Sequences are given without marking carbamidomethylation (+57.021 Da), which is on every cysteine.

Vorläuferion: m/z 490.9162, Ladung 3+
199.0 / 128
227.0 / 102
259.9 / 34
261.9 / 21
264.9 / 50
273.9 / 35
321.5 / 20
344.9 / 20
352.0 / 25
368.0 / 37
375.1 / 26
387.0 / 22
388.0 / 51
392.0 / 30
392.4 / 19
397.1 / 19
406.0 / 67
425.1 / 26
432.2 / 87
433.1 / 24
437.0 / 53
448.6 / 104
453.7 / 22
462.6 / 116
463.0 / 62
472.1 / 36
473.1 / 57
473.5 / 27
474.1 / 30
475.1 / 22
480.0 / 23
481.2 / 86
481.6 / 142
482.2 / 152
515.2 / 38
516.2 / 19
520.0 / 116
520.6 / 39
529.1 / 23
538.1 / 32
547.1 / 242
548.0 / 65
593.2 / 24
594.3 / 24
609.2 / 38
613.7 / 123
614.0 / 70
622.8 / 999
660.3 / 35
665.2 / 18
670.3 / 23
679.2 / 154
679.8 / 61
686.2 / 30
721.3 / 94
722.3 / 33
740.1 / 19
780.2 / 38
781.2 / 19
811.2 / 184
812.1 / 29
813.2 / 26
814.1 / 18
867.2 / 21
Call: IIGGHDSMIDGTVR [very high]
Modified residues: none | Precursor error: -2.0 ppm | Backbone bonds with an ion: 7 of 13 | Measured neutral mass: 1469.727 Da | Residues whose order the peaks leave open: G3-D6, S7-M8, T12-R14
Labelled peaks: y3 at 375.1; y4 at 432.2; y5 at 547.1; y6 at 660.3; y12++ at 622.8; y13++ at 679.2; b2 at 227.0; b6 at 593.2; b8 at 811.2; b9++ at 462.6; b10++ at 520.0; y5-H2O at 529.1; y12-H2O++ at 613.7; a2 at 199.0; y4 M+1 at 433.1; y5 M+1 at 548.0; b8 M+1 at 812.1

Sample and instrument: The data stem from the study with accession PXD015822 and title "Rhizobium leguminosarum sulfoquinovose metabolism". Sample species: Rhizobium cf. leguminosarum. The sample: material: whole cell lysate; treatment: sulfoquinovose. The digest was prepared with trypsin. MS2 spectra: CID, acquired on LTQ Orbitrap Elite. Fragments were measured at unit resolution, so match them within 0.5 m/z.